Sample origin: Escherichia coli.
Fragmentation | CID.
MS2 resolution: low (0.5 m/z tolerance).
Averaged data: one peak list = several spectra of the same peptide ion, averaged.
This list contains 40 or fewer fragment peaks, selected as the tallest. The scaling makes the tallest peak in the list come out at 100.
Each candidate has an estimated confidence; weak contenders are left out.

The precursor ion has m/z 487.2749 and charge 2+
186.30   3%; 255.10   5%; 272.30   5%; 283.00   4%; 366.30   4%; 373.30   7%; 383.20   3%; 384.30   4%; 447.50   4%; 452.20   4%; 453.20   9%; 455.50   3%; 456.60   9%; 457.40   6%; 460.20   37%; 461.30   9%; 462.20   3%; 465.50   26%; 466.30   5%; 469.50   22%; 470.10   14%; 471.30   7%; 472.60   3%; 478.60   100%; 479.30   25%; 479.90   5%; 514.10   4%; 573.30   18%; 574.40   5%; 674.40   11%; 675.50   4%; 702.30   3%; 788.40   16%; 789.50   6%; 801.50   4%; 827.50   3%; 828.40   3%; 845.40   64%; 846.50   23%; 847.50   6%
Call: KGNTISTPR (near certain, 99%)
Calculated mass: 972.5352 Da
Protein's organism: Escherichia coli
Fragment annotation:
186.30   3% = ?; 255.10   5% = y2-NH3; 272.30   5% = ?; 283.00   4% = ?; 366.30   4% = ?; 373.30   7% = ?; 383.20   3% = b4-H2O; 384.30   4% = b4-NH3; 447.50   4% = ?; 452.20   4% = ?; 453.20   9% = ?; 455.50   3% = ?; 456.60   9% = ?; 457.40   6% = ?; 460.20   37% = y4; 461.30   9% = y4 13C; 462.20   3% = ?; 465.50   26% = ?; 466.30   5% = ?; 469.50   22% = ?; 470.10   14% = ?; 471.30   7% = ?; 472.60   3% = ?; 478.60   100% = precursor-H2O 2+; 479.30   25% = ?; 479.90   5% = ?; 514.10   4% = ?; 573.30   18% = y5; 574.40   5% = y5 13C; 674.40   11% = y6; 675.50   4% = y6 13C; 702.30   3% = b7; 788.40   16% = y7; 789.50   6% = y7 13C; 801.50   4% = ?; 827.50   3% = y8-H2O; 828.40   3% = y8-NH3; 845.40   64% = y8; 846.50   23% = y8 13C; 847.50   6% = ?